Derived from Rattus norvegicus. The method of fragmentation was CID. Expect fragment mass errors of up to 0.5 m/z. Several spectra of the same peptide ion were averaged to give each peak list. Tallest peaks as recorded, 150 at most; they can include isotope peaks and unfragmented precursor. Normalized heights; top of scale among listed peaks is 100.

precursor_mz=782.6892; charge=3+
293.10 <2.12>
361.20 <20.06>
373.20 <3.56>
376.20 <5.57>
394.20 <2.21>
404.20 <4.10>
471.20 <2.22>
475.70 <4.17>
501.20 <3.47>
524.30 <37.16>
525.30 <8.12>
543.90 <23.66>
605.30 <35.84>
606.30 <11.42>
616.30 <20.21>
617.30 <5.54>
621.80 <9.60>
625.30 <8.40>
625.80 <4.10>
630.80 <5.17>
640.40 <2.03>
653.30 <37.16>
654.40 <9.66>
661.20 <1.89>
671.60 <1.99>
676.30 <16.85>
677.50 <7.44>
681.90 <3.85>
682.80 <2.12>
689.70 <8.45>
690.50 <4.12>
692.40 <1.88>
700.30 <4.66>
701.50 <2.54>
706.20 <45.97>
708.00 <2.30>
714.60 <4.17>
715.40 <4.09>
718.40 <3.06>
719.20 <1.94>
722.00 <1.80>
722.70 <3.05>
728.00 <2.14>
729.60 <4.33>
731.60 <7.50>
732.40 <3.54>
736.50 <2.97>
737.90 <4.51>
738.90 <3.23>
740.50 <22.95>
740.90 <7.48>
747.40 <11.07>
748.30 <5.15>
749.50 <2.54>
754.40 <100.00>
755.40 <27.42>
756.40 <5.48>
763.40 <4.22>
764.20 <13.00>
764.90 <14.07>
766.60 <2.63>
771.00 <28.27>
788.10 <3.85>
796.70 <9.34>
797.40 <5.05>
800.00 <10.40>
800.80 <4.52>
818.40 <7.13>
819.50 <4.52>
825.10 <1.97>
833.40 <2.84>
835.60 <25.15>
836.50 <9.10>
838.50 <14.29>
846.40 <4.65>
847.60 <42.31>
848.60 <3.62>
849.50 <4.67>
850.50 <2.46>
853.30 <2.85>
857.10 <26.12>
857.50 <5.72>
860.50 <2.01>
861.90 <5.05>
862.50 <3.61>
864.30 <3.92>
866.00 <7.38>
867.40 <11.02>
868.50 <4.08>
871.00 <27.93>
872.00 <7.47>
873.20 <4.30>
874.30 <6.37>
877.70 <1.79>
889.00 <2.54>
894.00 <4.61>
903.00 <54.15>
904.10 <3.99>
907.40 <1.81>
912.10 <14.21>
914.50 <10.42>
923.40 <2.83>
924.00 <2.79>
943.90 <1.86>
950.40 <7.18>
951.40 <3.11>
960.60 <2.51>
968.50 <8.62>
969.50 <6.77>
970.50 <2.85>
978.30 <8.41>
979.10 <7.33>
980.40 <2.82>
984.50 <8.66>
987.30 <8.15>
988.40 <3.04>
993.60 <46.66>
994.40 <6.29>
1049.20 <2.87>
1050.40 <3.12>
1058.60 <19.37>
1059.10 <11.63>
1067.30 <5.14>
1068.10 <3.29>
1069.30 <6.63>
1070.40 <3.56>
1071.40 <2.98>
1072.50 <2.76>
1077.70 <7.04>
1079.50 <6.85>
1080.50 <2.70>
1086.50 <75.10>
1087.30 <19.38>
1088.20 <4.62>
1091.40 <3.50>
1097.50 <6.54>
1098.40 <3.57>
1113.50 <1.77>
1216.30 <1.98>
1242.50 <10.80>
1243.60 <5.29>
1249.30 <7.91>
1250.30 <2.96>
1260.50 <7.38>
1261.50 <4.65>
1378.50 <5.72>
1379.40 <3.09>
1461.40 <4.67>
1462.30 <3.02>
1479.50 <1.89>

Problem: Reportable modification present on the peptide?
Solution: Yes, carbamidomethylation on C3 and carbamidomethylation on C7.

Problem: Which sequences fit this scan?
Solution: LVC[+57.0215]QDPC[+57.0215]NVYETLTEYWR
Estimated confidence: confident, 99%

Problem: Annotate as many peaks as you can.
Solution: y5+ = 754.40; b9+ or b17++ = 1086.50; b15-H2O++ = 903.00; b16++ = 993.60; b14++ = 847.60; y3+ = 524.30; y4+ = 653.30; y5+ isotope = 755.40; y13-H2O++ = 857.10; b9++ = 543.90; b12++ = 740.50; b5+ = 616.30; y2+ = 361.20; y16-H2O++ = 1058.60; b14-H2O++ = 838.50; b15++ = 912.10; y6+ = 867.40; y14-H2O++ = 914.50; y4+ isotope = 654.40; y9-H2O++ = 621.80; b13++ = 796.70; b16-H2O++ = 984.50; y7+ = 968.50; b11++ = 689.70; b10++ = 625.30; b8+ or y15++ = 987.30; y3+ isotope = 525.30; y13++ = 866.00; y8-H2O+ = 1079.50; y8+ = 1097.50; b11+ = 1378.50; b5+ isotope = 617.30; y9++ = 630.80; y6+ isotope = 868.50; y8+ isotope = 1098.40; b3+ = 373.20; b4+ = 501.20; b11+ isotope = 1379.40; y14++ = 923.40